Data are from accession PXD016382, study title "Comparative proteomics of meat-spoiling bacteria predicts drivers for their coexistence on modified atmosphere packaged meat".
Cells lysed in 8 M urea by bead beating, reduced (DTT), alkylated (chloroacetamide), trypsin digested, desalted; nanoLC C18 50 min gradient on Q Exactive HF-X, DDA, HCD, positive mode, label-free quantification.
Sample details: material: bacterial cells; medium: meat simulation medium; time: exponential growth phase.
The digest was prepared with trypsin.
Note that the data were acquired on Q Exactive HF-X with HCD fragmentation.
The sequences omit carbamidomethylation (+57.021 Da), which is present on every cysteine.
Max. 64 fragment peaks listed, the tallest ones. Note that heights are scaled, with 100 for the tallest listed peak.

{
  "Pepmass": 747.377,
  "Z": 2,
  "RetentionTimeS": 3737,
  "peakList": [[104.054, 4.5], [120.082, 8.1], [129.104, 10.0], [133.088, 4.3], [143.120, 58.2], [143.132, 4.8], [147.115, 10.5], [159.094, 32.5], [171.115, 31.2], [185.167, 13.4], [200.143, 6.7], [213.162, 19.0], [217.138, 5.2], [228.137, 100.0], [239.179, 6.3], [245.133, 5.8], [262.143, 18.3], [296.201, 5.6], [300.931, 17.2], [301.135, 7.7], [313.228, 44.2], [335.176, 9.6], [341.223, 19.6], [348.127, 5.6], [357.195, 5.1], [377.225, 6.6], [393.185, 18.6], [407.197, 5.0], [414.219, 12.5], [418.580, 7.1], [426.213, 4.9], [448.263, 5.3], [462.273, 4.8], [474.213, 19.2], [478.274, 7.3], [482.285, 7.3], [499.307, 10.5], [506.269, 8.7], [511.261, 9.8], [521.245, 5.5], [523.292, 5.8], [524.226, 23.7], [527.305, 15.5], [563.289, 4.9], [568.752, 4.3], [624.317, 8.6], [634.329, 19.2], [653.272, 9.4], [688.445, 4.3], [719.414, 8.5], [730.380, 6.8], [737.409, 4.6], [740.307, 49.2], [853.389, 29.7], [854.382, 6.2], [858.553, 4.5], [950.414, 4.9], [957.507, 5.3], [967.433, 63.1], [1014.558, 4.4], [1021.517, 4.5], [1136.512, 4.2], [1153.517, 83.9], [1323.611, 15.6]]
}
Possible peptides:
1) GLGLWNLSEMMDK [fairly high, 90%]
Chemical formula: C65H104N16O20S2; Monoisotopic mass: 1492.7054 Da; Share of listed intensity explained: 71%; Cleavages seen: 11 of 12; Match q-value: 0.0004; Measured neutral mass: 1492.739 Da
Peaks accounted for: 147.12 (y1) | 262.14 (y2) | 393.19 (y3) | 524.23 (y4) | 653.27 (y5) | 740.31 (y6) | 853.39 (y7) | 967.43 (y8) | 1153.52 (y9) | 171.12 (b2) | 228.14 (b3) | 341.22 (b4) | 527.31 (b5) | 129.10 (y1-H2O) | 950.41 (y8-NH3) | 568.75 (y9-NH3++) | 624.32 (b6-NH3) | 737.41 (b7-NH3) | 143.12 (a2) | 200.14 (a3) | 313.23 (a4) | 499.31 (a5) | 301.14 (int WN) | 348.13 (int SEM) | 357.20 (int GLW) | 414.22 (int LWN) | 104.05 (imm(M)) | 159.09 (imm(W))